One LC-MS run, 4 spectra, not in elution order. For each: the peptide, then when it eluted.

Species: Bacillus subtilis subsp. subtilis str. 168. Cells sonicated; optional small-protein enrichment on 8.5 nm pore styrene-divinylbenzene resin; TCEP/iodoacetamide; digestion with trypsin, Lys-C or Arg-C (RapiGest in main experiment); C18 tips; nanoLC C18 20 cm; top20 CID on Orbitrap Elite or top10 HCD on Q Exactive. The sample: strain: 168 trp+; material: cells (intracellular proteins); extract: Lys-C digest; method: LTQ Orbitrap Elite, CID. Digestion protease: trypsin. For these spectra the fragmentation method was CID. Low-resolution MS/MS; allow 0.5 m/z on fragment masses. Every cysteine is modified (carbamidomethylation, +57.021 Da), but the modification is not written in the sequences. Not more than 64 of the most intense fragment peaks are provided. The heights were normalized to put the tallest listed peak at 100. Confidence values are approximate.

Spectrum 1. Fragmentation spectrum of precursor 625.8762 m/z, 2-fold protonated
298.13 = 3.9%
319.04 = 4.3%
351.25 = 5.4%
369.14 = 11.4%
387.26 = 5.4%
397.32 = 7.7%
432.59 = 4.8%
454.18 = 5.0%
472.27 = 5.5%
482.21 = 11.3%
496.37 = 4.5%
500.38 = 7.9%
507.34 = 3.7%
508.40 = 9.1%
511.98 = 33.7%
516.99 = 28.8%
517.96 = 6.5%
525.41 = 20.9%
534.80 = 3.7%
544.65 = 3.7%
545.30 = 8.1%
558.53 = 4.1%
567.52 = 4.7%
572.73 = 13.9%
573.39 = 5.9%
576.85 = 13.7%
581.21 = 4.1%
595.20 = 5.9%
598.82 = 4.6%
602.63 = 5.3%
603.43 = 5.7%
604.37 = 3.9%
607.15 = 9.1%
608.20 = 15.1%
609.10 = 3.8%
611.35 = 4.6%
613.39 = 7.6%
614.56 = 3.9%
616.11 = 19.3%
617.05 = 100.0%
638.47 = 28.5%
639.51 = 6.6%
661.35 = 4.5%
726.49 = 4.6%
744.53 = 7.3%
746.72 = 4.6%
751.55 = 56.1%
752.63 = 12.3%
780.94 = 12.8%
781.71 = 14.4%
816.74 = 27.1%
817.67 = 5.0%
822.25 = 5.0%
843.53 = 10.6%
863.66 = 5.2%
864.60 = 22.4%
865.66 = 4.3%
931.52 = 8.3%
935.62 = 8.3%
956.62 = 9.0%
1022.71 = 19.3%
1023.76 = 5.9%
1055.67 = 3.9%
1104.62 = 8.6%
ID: EVSAIILQHLK (confidence 99%)
Peak labels:
m/z 298.13: b3-H2O
m/z 369.14: b4-H2O
m/z 387.26: b4
m/z 397.32: y3
m/z 500.38: b5
m/z 507.34: y4-H2O
m/z 508.40: y4-NH3
m/z 511.98: y9++
m/z 525.41: y4
m/z 613.39: b6
m/z 614.56: b6 13C
m/z 617.05: p-H2O++
m/z 638.47: y5
m/z 639.51: y5 13C
m/z 726.49: b7
m/z 751.55: y6
m/z 752.63: y6 13C
m/z 864.60: y7
m/z 865.66: y7 13C
m/z 935.62: y8
m/z 1022.71: y9
m/z 1023.76: y9 13C
m/z 1104.62: b10
RT: 34.9 min

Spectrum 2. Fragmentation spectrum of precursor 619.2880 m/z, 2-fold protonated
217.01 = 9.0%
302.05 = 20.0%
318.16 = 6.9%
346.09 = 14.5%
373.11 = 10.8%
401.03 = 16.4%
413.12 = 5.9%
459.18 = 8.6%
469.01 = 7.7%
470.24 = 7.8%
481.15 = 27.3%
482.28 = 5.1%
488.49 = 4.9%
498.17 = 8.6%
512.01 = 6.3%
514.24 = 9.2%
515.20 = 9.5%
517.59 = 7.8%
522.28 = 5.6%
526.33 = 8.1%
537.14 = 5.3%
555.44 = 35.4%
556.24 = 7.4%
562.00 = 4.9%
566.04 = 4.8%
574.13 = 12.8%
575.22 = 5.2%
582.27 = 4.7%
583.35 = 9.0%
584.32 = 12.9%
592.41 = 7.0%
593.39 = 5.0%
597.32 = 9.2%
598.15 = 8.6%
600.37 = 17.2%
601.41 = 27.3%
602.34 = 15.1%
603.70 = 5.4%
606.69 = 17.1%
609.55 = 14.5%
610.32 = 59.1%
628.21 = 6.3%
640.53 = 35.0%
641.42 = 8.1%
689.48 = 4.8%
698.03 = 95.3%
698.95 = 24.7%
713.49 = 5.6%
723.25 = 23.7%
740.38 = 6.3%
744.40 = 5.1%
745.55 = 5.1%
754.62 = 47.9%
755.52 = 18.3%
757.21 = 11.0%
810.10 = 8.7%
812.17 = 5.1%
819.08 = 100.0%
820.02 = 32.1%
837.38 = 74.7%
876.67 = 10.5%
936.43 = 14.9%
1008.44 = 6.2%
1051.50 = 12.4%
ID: DADVNLEYNGK (confidence 99%)
Peak labels:
m/z 302.05: b3
m/z 318.16: y3
m/z 373.11: a4
m/z 401.03: b4
m/z 481.15: y4
m/z 482.28: y4 13C
m/z 498.17: b5-NH3
m/z 515.20: b5
m/z 526.33: y9++
m/z 628.21: b6
m/z 723.25: y6
m/z 740.38: b7-NH3
m/z 757.21: b7
m/z 837.38: y7
m/z 936.43: y8
m/z 1051.50: y9
RT: 26.9 min

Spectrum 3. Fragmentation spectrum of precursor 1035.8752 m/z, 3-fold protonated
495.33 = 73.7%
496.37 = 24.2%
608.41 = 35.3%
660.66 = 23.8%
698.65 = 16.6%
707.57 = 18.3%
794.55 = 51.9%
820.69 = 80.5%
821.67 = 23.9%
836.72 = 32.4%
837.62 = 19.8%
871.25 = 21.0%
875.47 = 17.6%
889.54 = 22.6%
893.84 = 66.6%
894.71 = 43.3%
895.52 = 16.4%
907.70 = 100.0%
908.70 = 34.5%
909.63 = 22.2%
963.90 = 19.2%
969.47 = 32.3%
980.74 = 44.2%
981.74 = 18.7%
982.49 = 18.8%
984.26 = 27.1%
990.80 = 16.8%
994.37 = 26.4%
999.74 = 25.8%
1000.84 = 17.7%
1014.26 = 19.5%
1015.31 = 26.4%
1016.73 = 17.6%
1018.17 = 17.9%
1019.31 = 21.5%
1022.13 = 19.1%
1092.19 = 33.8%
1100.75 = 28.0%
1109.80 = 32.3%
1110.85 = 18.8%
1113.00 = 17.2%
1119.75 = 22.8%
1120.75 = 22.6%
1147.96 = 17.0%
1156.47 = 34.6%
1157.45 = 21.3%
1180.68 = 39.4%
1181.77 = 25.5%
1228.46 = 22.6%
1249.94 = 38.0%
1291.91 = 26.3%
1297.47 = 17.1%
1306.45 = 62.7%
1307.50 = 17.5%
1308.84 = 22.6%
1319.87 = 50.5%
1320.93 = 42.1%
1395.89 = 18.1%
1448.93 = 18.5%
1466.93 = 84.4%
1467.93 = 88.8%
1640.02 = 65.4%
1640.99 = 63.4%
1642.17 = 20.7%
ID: EAPVLRVAAPDTVFPFSQAESVWLPNHK (confidence 99%)
Peak labels:
m/z 495.33: y4
m/z 496.37: y4 13C
m/z 608.41: y5
m/z 660.66: b13++
m/z 698.65: y12++
m/z 794.55: y6
m/z 820.69: y14++
m/z 836.72: b8
m/z 837.62: b8 13C
m/z 889.54: b9-H2O
m/z 893.84: y7
m/z 894.71: y7 13C
m/z 907.70: b9
m/z 908.70: b9 13C
m/z 963.90: b18++
m/z 969.47: y26+++
m/z 980.74: y8
m/z 981.74: y8 13C
m/z 994.37: y17++
m/z 1109.80: y9
m/z 1110.85: y9 13C
m/z 1119.75: b11
m/z 1147.96: b22-H2O++
m/z 1180.68: y10
m/z 1181.77: y10 13C
m/z 1249.94: b23++
m/z 1291.91: a13 or y11-NH3
m/z 1297.47: b24-H2O++
m/z 1306.45: b24++
m/z 1308.84: y11
m/z 1319.87: b13
m/z 1320.93: b13 13C
m/z 1395.89: y12
m/z 1448.93: b14-H2O
m/z 1466.93: b14
m/z 1467.93: b14 13C
m/z 1640.02: y14
m/z 1640.99: y14 13C
RT: 53.3 min

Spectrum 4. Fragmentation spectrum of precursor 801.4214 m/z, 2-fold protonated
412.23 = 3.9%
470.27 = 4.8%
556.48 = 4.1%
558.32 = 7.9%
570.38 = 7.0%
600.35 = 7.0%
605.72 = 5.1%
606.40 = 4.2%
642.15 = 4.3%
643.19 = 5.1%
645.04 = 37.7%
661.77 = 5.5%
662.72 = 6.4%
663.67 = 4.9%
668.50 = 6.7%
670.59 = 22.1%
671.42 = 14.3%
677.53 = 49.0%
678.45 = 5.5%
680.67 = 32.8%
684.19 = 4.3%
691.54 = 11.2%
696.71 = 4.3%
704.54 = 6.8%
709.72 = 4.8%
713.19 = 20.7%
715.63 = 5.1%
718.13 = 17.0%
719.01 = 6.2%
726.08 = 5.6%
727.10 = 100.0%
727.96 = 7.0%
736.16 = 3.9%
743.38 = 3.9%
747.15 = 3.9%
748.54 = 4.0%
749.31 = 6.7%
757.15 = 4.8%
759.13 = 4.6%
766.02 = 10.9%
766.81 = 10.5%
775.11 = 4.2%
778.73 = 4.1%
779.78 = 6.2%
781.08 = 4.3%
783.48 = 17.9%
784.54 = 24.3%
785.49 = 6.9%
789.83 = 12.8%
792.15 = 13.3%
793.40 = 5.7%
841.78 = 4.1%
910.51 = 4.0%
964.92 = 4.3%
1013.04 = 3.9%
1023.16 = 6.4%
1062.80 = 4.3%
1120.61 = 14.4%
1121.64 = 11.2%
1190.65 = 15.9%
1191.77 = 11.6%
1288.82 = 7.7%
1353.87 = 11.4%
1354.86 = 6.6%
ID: LEAPAPIDRNIYVM (confidence 99%)
Peak labels:
m/z 412.23: y3
m/z 645.04: y11++
m/z 677.53: b12++
m/z 680.67: y12++
m/z 718.13: b13-H2O++
m/z 727.10: b13++
m/z 910.51: y7
m/z 1120.61: y9
m/z 1121.64: y9 13C
m/z 1190.65: b11
m/z 1191.77: y10
m/z 1288.82: y11
m/z 1353.87: b12
m/z 1354.86: b12 13C
RT: 42.8 min